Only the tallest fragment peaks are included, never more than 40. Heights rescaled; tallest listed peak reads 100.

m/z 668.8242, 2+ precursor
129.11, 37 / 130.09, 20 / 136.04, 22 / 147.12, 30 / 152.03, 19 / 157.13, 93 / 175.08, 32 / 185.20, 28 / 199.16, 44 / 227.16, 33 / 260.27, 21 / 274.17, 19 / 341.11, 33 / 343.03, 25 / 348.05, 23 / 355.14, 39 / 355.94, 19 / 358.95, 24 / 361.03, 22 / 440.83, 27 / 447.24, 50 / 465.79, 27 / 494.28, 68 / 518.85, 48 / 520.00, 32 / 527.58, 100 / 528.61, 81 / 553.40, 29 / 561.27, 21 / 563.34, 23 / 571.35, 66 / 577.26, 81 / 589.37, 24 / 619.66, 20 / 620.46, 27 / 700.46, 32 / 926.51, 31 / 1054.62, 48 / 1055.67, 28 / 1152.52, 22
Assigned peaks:
y1	147.12
y2	260.27
y4	494.28
y7	926.51
y9	1152.52
y9^2	577.26
b2	185.20
y1-18	129.11
y5-98	563.34
y6-98	700.46
y9-98	1054.62
a2	157.13
Interpretation: AIPEQHS[+79.9663]PHLK
Probability correct: 0.99
Close rivals: none
Modifications: phosphorylation on S7 | Mass error: +0.1 ppm | Matched intensity: 35% | Precursor neutral mass: 1335.634 Da

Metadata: Biological source: Mus musculus. The instrument used was Orbitrap Fusion Lumos. Low-resolution MS/MS; allow 0.5 m/z on fragment masses.